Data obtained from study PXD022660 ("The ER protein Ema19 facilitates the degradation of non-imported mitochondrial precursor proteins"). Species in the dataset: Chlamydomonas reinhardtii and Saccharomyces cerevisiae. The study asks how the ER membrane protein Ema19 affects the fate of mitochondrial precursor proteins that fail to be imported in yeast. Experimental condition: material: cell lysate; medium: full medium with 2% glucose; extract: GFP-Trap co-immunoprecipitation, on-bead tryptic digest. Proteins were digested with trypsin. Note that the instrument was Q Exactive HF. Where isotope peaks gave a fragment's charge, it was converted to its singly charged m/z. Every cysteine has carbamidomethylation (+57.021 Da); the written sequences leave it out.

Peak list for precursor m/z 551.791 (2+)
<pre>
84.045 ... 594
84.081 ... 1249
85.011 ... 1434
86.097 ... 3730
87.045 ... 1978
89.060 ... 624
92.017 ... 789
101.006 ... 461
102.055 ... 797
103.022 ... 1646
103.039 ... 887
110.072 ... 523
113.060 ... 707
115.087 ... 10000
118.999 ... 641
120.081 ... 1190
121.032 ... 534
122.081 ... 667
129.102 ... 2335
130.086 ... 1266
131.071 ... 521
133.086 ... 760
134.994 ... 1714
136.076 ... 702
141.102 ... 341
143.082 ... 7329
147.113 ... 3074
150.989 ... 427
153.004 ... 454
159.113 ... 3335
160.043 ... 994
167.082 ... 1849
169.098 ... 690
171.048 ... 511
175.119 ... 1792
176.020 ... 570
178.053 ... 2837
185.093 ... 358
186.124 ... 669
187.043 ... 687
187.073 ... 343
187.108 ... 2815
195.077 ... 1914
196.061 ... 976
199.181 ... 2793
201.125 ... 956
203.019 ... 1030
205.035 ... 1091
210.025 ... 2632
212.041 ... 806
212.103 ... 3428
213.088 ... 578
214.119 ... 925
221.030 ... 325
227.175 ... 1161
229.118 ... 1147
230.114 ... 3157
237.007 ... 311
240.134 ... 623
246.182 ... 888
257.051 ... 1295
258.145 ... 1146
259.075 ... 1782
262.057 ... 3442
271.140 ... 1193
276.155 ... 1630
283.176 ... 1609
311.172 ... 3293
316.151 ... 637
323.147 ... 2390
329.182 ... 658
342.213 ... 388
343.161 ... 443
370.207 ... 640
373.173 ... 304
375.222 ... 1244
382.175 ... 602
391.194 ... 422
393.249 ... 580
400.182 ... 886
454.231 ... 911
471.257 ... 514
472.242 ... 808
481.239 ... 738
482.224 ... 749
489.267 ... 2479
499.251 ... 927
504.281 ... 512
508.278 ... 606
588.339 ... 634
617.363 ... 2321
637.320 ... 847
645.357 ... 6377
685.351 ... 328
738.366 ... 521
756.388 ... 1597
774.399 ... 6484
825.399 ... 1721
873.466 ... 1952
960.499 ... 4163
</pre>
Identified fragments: 774.399 -> y7, 645.357 -> y6, 159.113 -> a2, 311.172 -> b4-H2O, 147.113 -> y1, 187.108 -> b2, 129.102 -> y1-H2O, 756.388 -> y7-H2O, 130.086 -> y1-NH3, 84.081 -> immonium K-NH3, 258.145 -> b3, 246.182 -> y2, 400.182 -> int. AAEQ, 102.055 -> immonium E, 169.098 -> b2-H2O, 329.182 -> b4, 240.134 -> b3-H2O, 508.278 -> y10^2+, 84.045 -> immonium E-H2O
Interpretation: SVAAEQDGVVK [very strong]
PTMs: none; Molecular formula: C46H79N13O18; Bond coverage: 7 of 10; From protein: Uncharacterized protein (CHLRE_07g317800v5, A0A2K3DIT1); Location: 117-127; Measured neutral mass: 1101.567 Da; Residues whose order the peaks leave open: Q6-V9